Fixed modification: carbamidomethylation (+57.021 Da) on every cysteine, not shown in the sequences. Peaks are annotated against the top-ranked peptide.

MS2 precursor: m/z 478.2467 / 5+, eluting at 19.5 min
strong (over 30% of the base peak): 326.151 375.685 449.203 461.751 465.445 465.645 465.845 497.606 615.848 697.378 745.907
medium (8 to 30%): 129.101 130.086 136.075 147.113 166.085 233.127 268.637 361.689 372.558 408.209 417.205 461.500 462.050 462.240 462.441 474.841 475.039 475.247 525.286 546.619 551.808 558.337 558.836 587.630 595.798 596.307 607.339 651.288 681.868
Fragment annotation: 147.11 y1 +K, 558.34 y10²⁺, 372.56 y10³⁺, 615.85 y11²⁺ +D, 697.38 y12²⁺ +Y, 745.91 y13²⁺ +P, 497.61 y13³⁺, 546.62 y14³⁺ +M[+15.9949], 408.21 b3 +NRH, 268.64 b4²⁺ +Q, 651.29 b5 +D, 326.15 b5²⁺, 375.69 b6²⁺ +V, 449.20 b7²⁺ +M[+15.9949], 129.10 y1-H2O, 130.09 y1-NH3, 607.34 y11-NH3²⁺, 465.45 parent-CH4SO⁵⁺, 474.84 parent-NH3⁵⁺, 136.08 imm Y, 465.65 parent-CH4SO⁵⁺+i, 465.85 parent-CH4SO⁵⁺+2i, 475.04 parent-NH3⁵⁺+i, 558.84 y10²⁺+i
Proposed peptide: NRHQDVM[+15.9949]PYDSNRVVLRSGK - 90%
PTMs: oxidation on M7; Error: +2.0 ppm; Explained intensity: 76%; Bonds covered: 9 of 19; Protein: Tyrosine-protein phosphatase non-receptor type 23 (PTPN23, Q9H3S7); Protein positions: 1221-1240; Residues the ladder does not order: N1-H3, S11-G19

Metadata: The sample was sourced from Homo sapiens. Digestion protease: trypsin. Spectra were acquired by HCD fragmentation.